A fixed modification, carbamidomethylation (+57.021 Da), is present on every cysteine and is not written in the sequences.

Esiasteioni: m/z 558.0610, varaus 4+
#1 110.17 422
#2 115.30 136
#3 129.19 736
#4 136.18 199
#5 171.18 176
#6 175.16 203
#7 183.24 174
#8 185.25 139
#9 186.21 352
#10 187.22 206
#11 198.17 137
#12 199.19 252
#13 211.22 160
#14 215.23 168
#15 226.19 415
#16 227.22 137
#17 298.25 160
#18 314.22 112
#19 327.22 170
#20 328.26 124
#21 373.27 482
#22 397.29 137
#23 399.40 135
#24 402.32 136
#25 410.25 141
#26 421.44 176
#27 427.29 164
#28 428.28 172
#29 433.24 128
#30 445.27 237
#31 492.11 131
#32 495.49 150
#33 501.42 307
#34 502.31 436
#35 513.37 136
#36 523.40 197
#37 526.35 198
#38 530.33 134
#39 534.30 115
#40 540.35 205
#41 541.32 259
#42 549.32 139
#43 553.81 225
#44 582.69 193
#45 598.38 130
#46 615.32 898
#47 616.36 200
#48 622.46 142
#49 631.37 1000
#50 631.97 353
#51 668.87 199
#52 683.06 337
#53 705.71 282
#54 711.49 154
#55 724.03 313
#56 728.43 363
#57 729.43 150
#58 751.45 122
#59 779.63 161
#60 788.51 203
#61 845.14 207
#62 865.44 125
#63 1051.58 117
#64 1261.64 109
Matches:
1. PQTTLLEGKPLADHLLEPTR (near certain)
Theoretical neutral mass: 2228.2165 Da; Precursor mass error: -0.7 ppm; Cleavage: one end was not made by the enzyme
Fragment matches:
mz,ion
110.17,imm(H)
175.16,y1
198.17,a2
226.19,b2
327.22,b3
373.27,y3
410.25,b4-H2O
428.28,b4
433.24,y7(2+)
501.42,b14(3+)
502.31,y4
513.37,a5
523.40,b5-H2O
526.35,y9(2+) or y14(3+)
541.32,b5
553.81,prec-H2O(4+)
598.38,y5-NH3
615.32,y5
616.36,y5 iso1
622.46,y11-H2O(2+)
631.37,y11(2+)
668.87,y18(3+)
683.06,b13(2+)
711.49,y19(3+) or y6-NH3
724.03,y13(2+)
728.43,y6
729.43,y6 iso1
751.45,b14(2+)
779.63,y14-H2O(2+)
788.51,y14(2+)
845.14,y15(2+)
865.44,y7
1051.58,y9
1261.64,y11

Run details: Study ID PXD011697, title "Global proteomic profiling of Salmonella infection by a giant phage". Cells pelleted, boiled in SDS buffer, separated on 12% SDS-PAGE, each lane cut into six slices, reduced (TCEP), alkylated (iodoacetamide), trypsin digested in gel; HPLC-ESI-MS/MS on Orbitrap Fusion Lumos. Sample details: organism: Salmonella enterica serovar Typhimurium; material: cells; medium: M9CA medium with glucose. Protein cleavage by trypsin. Measured on Orbitrap Fusion Lumos. MS2 resolution: low (0.5 m/z tolerance).